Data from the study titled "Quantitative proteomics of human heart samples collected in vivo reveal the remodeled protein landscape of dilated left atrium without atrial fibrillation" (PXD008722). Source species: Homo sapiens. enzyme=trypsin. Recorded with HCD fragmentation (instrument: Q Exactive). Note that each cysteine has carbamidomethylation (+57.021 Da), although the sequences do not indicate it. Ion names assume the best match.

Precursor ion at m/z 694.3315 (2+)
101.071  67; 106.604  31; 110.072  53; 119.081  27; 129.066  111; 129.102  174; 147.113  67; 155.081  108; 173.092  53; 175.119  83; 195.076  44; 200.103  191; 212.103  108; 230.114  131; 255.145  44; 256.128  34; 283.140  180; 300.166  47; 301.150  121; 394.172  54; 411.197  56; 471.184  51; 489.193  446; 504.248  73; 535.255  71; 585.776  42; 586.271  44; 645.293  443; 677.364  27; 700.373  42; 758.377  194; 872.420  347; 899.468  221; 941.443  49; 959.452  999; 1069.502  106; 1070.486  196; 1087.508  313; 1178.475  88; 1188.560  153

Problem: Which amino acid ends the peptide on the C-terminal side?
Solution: Residue: aspartate (D).

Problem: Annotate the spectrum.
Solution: y(10) = 959.452; y(6) = 489.193; y(7) = 645.293; y(9) = 872.420; y(11) = 1087.508; b(9) = 899.468; y(11)-17 = 1070.486; y(8) = 758.377; b(3) = 200.103; b(4)-18 = 283.140; y(12) = 1188.560; internal TQ = 230.114; b(4) = 301.150; b(2) = 129.066; internal PG = 155.081; internal PGG = 212.103; y(11)-18 = 1069.502; y(11)-18^2+ = 535.255; a(2) = 101.071; b(5)-18 = 411.197; internal AT = 173.092; y(6)-18 = 471.184; y(10)-18 = 941.443; y(12)-17^2+ = 586.271; y(12)-18^2+ = 585.776

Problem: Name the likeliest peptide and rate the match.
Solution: AGATQSNIRPGGGSD
Match probability: 0.99
Also possible: none